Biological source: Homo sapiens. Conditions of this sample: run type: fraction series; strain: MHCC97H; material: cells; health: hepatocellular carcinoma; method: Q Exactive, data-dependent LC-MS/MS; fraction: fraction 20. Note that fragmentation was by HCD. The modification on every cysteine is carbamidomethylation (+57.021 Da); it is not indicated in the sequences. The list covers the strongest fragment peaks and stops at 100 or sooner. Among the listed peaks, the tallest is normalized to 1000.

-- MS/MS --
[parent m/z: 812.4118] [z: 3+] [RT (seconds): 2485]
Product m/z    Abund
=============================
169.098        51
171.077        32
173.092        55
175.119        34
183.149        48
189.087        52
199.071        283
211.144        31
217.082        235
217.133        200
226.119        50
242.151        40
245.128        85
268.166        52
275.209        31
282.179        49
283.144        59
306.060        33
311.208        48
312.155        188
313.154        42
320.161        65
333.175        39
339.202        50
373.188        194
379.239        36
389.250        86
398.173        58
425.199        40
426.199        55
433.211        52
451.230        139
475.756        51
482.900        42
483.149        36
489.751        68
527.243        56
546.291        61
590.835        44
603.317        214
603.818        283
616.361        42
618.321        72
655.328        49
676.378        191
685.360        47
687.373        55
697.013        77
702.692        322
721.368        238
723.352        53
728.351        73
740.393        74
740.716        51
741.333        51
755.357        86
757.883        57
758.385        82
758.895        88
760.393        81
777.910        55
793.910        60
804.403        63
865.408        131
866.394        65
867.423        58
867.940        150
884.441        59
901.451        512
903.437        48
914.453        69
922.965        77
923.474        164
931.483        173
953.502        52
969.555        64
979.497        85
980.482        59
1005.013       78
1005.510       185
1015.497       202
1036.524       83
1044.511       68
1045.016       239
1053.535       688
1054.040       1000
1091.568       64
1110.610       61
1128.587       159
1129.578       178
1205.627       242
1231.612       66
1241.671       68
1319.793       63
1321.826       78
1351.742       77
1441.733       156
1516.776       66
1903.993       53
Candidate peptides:
1. ESLPFQFAHHLLNPWNDNKK (prob. 0.99)
Mods: none
Calculated monoisotopic mass: 2434.2182 Da
Error: -1.9 ppm
Backbone bonds with an ion: 14 of 19
From protein: 3'-5' RNA helicase YTHDC2 (YTHDC2, Q9H6S0)
Protein positions: 1377-1396
Protein's organism: Homo sapiens
Neutral mass: 2434.214 Da
Order not fixed by the main ion series: E1-S2, Q6-F7, N16-D17
Fragment ions:
a2 189.087
b2-H2O 199.071
b2 217.082
y2 275.209
b3-H2O 312.155
internal-PFQ 373.188
y3 389.250
y7^2 451.230
y5 618.321
y17^3 702.692
internal-PFQFAH 728.351
y18^3 740.393
y12^2 758.385
b13-H2O^2 758.895
y13^2 793.910
y6 804.403
y7-NH3 884.441
y7 901.451
b8-NH3 903.437
y15-NH3^2 922.965
y15-NH3^2+i 923.474
y15^2 931.483
y16^2 1005.013
y16^2+i 1005.510
y8 1015.497
y17-NH3^2 1045.016
y17^2 1053.535
y17^2+i 1054.040
y9 1128.587
y10 1241.671
b13-H2O 1516.776